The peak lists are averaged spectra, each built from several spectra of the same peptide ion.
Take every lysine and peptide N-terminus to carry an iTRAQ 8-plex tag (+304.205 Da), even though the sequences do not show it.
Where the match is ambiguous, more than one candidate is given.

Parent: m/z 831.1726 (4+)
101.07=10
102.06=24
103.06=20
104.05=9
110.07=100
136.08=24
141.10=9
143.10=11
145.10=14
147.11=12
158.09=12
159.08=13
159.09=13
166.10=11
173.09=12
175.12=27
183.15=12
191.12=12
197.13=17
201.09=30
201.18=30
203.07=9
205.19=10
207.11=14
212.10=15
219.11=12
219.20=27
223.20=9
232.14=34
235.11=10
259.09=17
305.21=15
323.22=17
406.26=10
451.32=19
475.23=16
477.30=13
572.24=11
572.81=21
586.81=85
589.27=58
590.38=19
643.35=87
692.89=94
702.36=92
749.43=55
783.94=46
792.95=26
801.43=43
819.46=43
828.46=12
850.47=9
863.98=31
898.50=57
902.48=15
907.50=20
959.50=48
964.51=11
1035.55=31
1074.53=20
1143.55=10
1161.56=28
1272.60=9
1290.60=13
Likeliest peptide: TAIMENAHLVLSAASFAESDGTVINNEGR
Conf.: 99%
PTMs: only the fixed ones
Elemental formula: C134[13C]7H229N40[15N]O49S
Explained intensity: 81%
Protein match: NADH-quinone oxidoreductase subunit G (nuoG, P33602)
Position in protein: 598-626
Protein's organism: Escherichia coli
Peak assignments:
102.06 Imm-E
104.05 Imm-M
110.07 Imm-H
158.09 y1-NH3
159.08 int(SA)
173.09 int(AE-CO)
175.12 y1
191.12 int(FA-CO)
201.09 int(AE)
203.07 int(SD)
207.11 int(SF-CO)
219.11 int(FA)
232.14 y2
235.11 int(SF)
305.21 cleaved tag
406.26 b1
475.23 y4
477.30 b2
572.24 y5-NH3
586.81 b8²⁺
589.27 y5
590.38 b3
643.35 b9²⁺
692.89 b10²⁺
702.36 y6
749.43 b11²⁺
783.94 b12-H2O²⁺
792.95 b12²⁺
801.43 y7
819.46 b13-H2O²⁺
828.46 b13²⁺
850.47 b5
863.98 b14²⁺
898.50 b15-H2O²⁺
902.48 y8
907.50 b15²⁺
959.50 y9
964.51 b6
1035.55 b7
1074.53 y10
1143.55 y11-H2O
1161.56 y11
1272.60 y12-H2O
1290.60 y12

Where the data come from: The sample was taken from Escherichia coli. Fragmentation was carried out by HCD.